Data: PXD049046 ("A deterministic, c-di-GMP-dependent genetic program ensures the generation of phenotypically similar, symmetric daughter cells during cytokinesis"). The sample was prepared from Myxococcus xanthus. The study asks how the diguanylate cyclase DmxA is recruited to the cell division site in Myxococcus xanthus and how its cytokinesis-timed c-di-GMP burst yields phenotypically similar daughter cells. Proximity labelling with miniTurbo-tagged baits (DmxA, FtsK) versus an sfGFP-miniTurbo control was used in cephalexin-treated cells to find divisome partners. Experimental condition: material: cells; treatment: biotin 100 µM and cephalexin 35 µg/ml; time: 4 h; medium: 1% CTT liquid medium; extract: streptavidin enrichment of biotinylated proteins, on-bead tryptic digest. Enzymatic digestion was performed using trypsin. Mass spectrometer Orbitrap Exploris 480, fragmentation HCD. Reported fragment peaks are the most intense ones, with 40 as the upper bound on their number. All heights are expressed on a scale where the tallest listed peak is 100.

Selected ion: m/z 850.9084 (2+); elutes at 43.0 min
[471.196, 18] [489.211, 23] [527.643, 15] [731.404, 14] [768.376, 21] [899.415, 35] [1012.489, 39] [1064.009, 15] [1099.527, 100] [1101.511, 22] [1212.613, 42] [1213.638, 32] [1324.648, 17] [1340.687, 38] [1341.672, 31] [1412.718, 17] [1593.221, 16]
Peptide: SAMAGALSLMDLMSFR (confidence 0.90)
Modified residues: none
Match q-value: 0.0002
Precursor neutral mass: 1699.802 Da
What each peak is:
* 471.20 = b6-H2O
* 489.21 = b6
* 768.38 = y6
* 899.42 = y7
* 1012.49 = y8
* 1099.53 = y9
* 1212.61 = y10
* 1340.69 = y12